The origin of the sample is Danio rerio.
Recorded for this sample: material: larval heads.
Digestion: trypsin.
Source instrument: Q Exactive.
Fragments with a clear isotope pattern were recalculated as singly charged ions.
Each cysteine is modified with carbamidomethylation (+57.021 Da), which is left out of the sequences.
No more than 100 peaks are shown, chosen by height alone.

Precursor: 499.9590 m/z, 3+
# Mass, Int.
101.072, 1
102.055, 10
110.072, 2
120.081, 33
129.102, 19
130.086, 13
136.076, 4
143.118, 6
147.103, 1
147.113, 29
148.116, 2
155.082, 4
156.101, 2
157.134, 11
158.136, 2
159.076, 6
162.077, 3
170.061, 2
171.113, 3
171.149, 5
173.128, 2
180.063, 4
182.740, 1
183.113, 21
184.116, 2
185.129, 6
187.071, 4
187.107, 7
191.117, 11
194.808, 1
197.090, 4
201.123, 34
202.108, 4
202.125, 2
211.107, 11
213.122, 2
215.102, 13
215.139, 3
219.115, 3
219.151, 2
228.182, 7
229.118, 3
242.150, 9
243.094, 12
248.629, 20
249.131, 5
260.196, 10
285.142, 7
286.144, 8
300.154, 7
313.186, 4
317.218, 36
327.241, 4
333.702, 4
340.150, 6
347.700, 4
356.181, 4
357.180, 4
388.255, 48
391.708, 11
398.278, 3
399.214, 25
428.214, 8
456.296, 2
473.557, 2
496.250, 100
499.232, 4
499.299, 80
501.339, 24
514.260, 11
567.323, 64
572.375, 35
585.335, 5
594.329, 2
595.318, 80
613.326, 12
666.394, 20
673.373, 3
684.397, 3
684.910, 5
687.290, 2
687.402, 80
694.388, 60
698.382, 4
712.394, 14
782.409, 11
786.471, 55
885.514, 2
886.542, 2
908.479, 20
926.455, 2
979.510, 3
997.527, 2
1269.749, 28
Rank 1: EVERVVVDALAGLK, very high
Modified residues: none
Molecular formula: C66H116N18O21
Theoretical neutral mass: 1496.8562 Da
Mass error: -0.7 ppm
Explained intensity: 66%
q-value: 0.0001
Assignments: 102.055 is a1, 129.102 is y1-18, 130.086 is y1-17, 143.118 is internal GL-28, 147.113 is y1, 148.116 is y1 isotope, 157.134 is internal AL-28, 158.136 is internal AL-28 isotope, 159.076 is internal DA-28, 171.113 is internal GL, 185.129 is internal AL, 187.071 is internal DA, 187.107 is internal VD-28, 201.123 is a2, 202.125 is a2 isotope, 211.107 is b2-18, 215.102 is internal VD, 229.118 is b2, 242.150 is internal LAG, 248.629 is b4-18^2+, 249.131 is b4-18^2+ isotope, 260.196 is y2, 300.154 is internal DAL, 313.186 is internal ALAG, 317.218 is y3, 340.150 is b3-18, 347.700 is b6-18^2+, 388.255 is y4, 496.250 is b4-18, 514.260 is b4, 572.375 is y6, 585.335 is a5, 595.318 is b5-18, 613.326 is b5, 684.910 is y13^2+, 687.402 is y7, 694.388 is b6-18, 712.394 is b6, 786.471 is y8, 908.479 is b8-18, 979.510 is b9-18, 997.527 is b9, 1269.749 is y12